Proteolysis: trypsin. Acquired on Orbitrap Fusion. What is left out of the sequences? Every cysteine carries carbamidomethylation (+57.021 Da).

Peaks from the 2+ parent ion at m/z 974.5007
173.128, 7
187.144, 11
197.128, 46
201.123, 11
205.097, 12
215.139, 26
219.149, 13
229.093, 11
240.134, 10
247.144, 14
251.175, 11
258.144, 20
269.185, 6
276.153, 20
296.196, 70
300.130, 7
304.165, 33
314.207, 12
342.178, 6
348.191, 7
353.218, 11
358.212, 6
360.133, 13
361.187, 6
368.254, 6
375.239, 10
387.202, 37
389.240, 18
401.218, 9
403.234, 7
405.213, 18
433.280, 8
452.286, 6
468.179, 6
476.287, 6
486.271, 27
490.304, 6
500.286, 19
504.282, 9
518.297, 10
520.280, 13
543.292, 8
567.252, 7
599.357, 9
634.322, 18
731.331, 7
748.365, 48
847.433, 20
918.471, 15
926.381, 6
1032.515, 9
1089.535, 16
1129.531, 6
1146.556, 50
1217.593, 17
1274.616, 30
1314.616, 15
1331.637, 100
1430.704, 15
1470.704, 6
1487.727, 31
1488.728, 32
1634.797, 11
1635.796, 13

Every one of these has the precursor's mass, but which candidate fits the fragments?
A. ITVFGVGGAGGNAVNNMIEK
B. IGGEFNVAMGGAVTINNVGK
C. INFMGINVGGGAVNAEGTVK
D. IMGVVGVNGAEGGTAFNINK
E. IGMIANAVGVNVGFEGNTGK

A, which is ITVFGVGGAGGNAVNNMIEK.

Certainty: 99%
Annotated peaks: int. TV-CO (173.13), a2 (187.14), b2-H2O (197.13), int. TV (201.12), int. FG (205.10), b2 (215.14), int. VF-CO (219.15), int. NN (229.09), int. VF (247.14), y2-H2O (258.14), y2 (276.15), b3-H2O (296.20), int. AGGN (300.13), int. VFG (304.17), b3 (314.21), int. GNAV (342.18), int. TVF (348.19), int. NNM (360.13), int. FGVG (361.19), y3 (389.24), int. VFGV (403.23), int. TVFG (405.21), a5 (490.30), b5-H2O (500.29), b5 (518.30), y4 (520.28), b6-H2O (599.36), y5 (634.32), y6 (748.37), y7 (847.43), y8 (918.47), y9 (1032.52), y10 (1089.54), y11-NH3 (1129.53), y11 (1146.56), y12 (1217.59), y13 (1274.62), y14-NH3 (1314.62), y14 (1331.64), y15 (1430.70), y16-NH3 (1470.70), y16 (1487.73), y16 13C (1488.73), y17 (1634.80), y17 13C (1635.80)